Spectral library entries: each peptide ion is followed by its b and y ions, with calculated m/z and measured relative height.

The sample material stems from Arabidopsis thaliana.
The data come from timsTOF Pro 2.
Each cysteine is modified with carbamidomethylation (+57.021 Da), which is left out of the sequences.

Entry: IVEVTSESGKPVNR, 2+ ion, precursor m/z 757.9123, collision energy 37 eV
213.160;100 "b2+"
342.202;50 "b3+"
441.271;58 "b4+"
485.283;73 "y4+"
542.318;31 "b5+"
757.432;70 "y7+"
758.393;35 "b7+"
886.474;60 "y8+"
973.506;76 "y9+"
1074.554;18 "y10+"
1302.665;51 "y12+"

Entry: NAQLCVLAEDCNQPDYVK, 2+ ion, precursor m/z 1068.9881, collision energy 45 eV
314.146;71 "b3+"
427.230;54 "b4+"
587.261;67 "b5+"
621.324;100 "y5+"
686.329;45 "b6+"
870.450;67 "b8+"
1023.456;54 "y8+"
1267.526;27 "y10+"
1338.563;34 "y11+"
1550.716;62 "y13+"

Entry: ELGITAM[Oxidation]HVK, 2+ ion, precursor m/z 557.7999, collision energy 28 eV
243.134;79 "b2+"
246.181;35 "y2+"
300.155;65 "b3+"
383.240;34 "y3+"
530.276;100 "y4+"
601.313;56 "y5+"
702.360;56 "y6+"
815.444;40 "y7+"
872.466;31 "y8+"
968.487;81 "b9+"

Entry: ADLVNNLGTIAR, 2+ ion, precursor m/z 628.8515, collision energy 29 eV
300.155;86 "b3+"
359.240;65 "y3+"
399.224;92 "b4+"
460.288;45 "y4+"
517.309;72 "y5+"
627.310;36 "b6+"
630.393;50 "y6+"
744.436;74 "y7+"
858.479;100 "y8+"
957.548;44 "y9+"

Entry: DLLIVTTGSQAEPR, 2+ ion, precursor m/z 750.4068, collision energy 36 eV
687.342;61 "y6+"
744.363;39 "y7+"
845.411;100 "y8+"
946.459;45 "y9+"
1045.527;52 "y10+"
1099.599;7 "b11+"
1158.611;56 "y11+"

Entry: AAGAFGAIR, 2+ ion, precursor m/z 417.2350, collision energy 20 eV
271.140;66 "b4+"
359.240;46 "y3+"
416.262;59 "y4+"
475.230;56 "b6+"
546.267;61 "b7+"
563.330;69 "y5+"
634.367;36 "y6+"
691.389;100 "y7+"
762.426;24 "y8+"